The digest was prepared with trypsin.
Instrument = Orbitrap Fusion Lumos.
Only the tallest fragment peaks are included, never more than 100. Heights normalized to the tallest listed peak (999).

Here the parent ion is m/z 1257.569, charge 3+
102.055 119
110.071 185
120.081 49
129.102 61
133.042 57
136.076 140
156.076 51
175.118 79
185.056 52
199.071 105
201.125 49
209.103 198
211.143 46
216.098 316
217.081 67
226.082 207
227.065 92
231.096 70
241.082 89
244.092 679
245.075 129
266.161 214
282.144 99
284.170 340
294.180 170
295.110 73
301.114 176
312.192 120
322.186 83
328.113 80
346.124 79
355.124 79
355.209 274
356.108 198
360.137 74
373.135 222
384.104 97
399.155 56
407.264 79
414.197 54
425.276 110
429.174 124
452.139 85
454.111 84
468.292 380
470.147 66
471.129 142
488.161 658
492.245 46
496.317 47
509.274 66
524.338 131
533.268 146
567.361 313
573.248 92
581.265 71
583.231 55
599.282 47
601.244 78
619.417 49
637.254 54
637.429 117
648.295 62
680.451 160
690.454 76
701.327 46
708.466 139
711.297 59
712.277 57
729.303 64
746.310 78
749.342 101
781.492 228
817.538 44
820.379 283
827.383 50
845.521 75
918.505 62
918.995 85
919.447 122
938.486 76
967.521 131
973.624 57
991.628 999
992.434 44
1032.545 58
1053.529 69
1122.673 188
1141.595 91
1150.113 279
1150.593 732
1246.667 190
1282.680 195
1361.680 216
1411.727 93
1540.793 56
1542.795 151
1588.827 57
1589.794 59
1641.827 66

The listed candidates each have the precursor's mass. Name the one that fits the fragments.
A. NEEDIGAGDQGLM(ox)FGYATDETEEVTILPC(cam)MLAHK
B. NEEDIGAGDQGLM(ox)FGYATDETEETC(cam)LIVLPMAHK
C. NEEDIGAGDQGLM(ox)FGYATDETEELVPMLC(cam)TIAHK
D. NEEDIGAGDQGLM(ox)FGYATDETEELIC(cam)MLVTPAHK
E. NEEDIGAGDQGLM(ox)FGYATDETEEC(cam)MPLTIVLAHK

Chosen: E (NEEDIGAGDQGLM(ox)FGYATDETEEC(cam)MPLTIVLAHK).

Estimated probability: 99%
Peak annotations: [(991.628, "y9"), (244.092, "b2"), (488.161, "b4"), (468.292, "y4"), (284.170, "y2"), (216.098, "a2"), (567.361, "y5"), (355.209, "y3"), (781.492, "y7"), (373.135, "b3"), (266.161, "y2-H2O"), (226.082, "b2-H2O"), (356.108, "b3-NH3"), (209.103, "internal AH"), (1122.673, "y10"), (110.071, "immonium H"), (301.114, "internal GDQ"), (294.180, "internal PLT-H2O"), (680.451, "y6"), (471.129, "b4-NH3"), (136.076, "immonium Y"), (245.075, "internal ED"), (312.192, "internal PLT"), (102.055, "immonium E"), (637.429, "internal PLTIVL"), (425.276, "internal PLTI"), (199.071, "internal TD-H2O"), (1411.727, "y12"), (227.065, "b2-NH3"), (573.248, "a5"), (322.186, "internal LAH"), (328.113, "internal TDE-H2O"), (355.124, "b3-H2O"), (346.124, "internal TDE"), (601.244, "b5"), (360.137, "internal ETE"), (295.110, "internal M(ox)F"), (231.096, "internal ET"), (217.081, "internal TD"), (470.147, "b4-H2O"), (1641.827, "y14"), (729.303, "b7"), (129.102, "y1-H2O"), (711.297, "b7-H2O"), (712.277, "b7-NH3"), (133.042, "immonium C(cam)"), (973.624, "y9-H2O"), (1540.793, "y13"), (583.231, "b5-H2O"), (414.197, "internal DQGL"), (120.081, "immonium F"), (496.317, "y9++"), (211.143, "internal PL")]
Probable second peptide in the scan: DVPPSINTTNIDTLLVATDQTER, 2+, precursor 1257.14. Ions: y1 175.118, y4 533.268, y5 648.295, y6 749.342, y7 820.379, y8 919.447, y11 1246.667, y12 1361.680